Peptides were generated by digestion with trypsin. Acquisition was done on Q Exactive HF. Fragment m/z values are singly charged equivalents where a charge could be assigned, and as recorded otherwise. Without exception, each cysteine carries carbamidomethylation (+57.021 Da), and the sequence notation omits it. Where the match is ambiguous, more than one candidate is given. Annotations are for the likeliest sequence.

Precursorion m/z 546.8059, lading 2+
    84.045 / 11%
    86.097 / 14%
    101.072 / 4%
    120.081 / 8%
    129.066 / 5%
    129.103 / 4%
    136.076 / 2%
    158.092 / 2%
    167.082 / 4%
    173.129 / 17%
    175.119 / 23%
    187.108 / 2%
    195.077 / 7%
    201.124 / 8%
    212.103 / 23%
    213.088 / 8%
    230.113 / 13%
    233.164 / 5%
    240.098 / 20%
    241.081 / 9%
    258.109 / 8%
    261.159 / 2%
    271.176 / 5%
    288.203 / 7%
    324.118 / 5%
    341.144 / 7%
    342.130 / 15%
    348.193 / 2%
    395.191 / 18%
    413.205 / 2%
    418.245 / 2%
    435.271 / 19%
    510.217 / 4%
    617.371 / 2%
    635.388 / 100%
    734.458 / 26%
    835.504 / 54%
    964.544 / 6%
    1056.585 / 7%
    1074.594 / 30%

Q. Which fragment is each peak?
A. 175.119 = y1 +R; 288.203 = y2 +L; 435.271 = y3 +F; 635.388 = y5 +SL; 734.458 = y6 +V; 835.504 = y7 +T; 964.544 = y8 +E; 258.109 = b2 +QE; 158.092 = y1-NH3; 271.176 = y2-NH3; 418.245 = y3-NH3; 617.371 = y5-H2O; 240.098 = b2-H2O; 241.081 = b2-NH3; 341.144 = b3-H2O; 342.130 = b3-NH3; 101.072 = a1; 230.113 = a2; 173.129 = int(TV-CO); 187.108 = int(VS); 201.124 = int(TV); 233.164 = int(LF-CO); 261.159 = int(LF); 348.193 = int(SLF); 84.045 = E-H2O immonium; 86.097 = L/I immonium; 120.081 = F immonium

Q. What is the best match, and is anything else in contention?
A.
1. QETVSLFLR: almost certain, 99%

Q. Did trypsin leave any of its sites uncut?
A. No.

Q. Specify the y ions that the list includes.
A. y1, y2, y3, y5, y6, y7 and y8.